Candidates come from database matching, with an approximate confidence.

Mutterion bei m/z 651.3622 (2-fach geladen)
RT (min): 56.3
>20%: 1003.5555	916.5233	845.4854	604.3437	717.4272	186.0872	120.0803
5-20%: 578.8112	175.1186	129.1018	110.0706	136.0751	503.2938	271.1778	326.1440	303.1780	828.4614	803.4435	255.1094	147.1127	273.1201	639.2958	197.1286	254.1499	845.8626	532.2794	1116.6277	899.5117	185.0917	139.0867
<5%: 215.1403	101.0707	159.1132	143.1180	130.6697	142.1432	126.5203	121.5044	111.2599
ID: GGALSAQLTSLQR (prob. 0.99)
Chemical formula: C54H96N18O19
Mass error: -0.1 ppm
Share of listed intensity explained: 64%
Backbone bonds with an ion: 9 of 12
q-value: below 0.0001
Species: Toxoplasma gondii
Precursor neutral mass: 1300.710 Da
Fragment matches: 175.12 is y1, 303.18 is y2, 503.29 is y4, 604.34 is y5, 717.43 is y6, 845.49 is y7, 916.52 is y8, 1003.56 is y9, 186.09 is b3, 828.46 is y7-17, 197.13 is int LT-18, 215.14 is int LT, 101.07 is imm Q

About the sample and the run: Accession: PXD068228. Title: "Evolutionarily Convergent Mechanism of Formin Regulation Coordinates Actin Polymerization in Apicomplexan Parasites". The sample under study is from Toxoplasma gondii ME49. Experimental condition: strain: ME49; extract: in-gel tryptic digest. Protein digestion was performed with trypsin. MS instrument: Orbitrap Eclipse.